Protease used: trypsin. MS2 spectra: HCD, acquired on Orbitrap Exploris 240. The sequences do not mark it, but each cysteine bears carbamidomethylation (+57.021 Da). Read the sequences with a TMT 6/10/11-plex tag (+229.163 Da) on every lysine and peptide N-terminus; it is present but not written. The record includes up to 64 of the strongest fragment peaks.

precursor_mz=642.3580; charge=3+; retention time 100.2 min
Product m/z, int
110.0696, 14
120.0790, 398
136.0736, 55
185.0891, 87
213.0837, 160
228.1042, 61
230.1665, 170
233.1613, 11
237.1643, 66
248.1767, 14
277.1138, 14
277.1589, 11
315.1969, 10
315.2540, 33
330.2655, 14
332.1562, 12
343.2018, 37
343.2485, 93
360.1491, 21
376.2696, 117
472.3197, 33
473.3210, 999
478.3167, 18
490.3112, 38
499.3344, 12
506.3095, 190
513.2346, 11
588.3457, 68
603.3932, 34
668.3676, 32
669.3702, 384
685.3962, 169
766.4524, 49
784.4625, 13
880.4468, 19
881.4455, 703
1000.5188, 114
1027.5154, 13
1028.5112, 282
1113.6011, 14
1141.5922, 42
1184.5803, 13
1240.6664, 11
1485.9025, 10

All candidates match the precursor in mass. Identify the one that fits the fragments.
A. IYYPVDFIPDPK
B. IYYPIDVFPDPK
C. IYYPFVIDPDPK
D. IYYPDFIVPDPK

Answer D: IYYPDFIVPDPK. Count of matched b and y ions: 10 for A, 10 for B, 10 for C and 14 for D.

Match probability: 99%
Peak identities:
| m/z | ion |
|---|---|
| 120.08 | imm F |
| 136.07 | imm Y |
| 185.09 | internal PD-CO |
| 213.08 | internal PD |
| 230.17 | intact tag |
| 237.16 | y2^2 |
| 315.25 | a1 |
| 343.20 | y4^2 |
| 343.25 | b1 |
| 360.15 | internal PDF |
| 376.27 | y1 |
| 473.32 | y2 |
| 478.32 | a2 |
| 506.31 | b2 |
| 588.35 | y3 |
| 668.37 | y4-NH3 |
| 669.37 | b3 |
| 685.40 | y4 |
| 766.45 | y5-H2O |
| 784.46 | y5 |
| 881.45 | b5 |
| 1000.52 | a6 |
| 1028.51 | b6 |
| 1113.60 | a7 |
| 1141.59 | b7 |
| 1240.67 | b8 |